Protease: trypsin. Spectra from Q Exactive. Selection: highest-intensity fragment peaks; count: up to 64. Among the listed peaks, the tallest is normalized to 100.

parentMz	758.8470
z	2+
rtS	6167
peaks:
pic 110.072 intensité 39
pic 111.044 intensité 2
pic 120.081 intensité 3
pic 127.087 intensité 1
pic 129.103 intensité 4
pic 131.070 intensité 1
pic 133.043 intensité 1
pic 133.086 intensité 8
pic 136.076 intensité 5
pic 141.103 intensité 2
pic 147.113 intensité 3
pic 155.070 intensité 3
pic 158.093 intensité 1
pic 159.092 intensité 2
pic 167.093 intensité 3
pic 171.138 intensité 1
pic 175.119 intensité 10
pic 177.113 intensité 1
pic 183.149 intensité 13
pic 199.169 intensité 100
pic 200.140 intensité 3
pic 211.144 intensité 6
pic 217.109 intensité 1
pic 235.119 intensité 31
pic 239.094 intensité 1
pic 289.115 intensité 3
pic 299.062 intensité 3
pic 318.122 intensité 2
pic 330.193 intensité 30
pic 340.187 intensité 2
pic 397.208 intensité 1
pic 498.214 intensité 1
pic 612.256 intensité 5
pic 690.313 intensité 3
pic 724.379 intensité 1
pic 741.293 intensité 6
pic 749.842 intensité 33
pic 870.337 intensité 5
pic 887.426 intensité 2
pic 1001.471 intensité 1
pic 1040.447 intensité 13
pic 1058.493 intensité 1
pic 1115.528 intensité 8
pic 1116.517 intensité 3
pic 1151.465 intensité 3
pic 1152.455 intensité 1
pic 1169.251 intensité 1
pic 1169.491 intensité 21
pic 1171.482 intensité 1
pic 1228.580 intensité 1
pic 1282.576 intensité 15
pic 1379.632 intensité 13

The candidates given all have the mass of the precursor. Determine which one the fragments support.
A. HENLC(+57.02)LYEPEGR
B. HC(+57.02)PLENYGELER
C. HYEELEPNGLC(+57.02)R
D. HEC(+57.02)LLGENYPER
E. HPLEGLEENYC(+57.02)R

The answer is HPLEGLEENYC(+57.02)R, option E. Compare the matched b and y ions: 3 for A, 3 for B, 3 for C, 3 for D and 11 for E.

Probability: 99%
Fragment ions:
y1 175.119
y3 498.214
y4 612.256
y5 741.293
y6 870.337
y8 1040.447
y9 1169.491
y10 1282.576
y11 1379.632
y11^2+ 690.313
b2 235.119
y1-17 158.093
y2-17 318.122
y9-17 1152.455
b2-18 217.109
b3-18 330.193
b8-18 887.426
b9-18 1001.471
precursor-18^2+ 749.842
PL-28 internal 183.149
PL internal 211.144
PLE internal 340.187
PLEG internal 397.208
H immonium 110.072
C(cam) immonium 133.043
Y immonium 136.076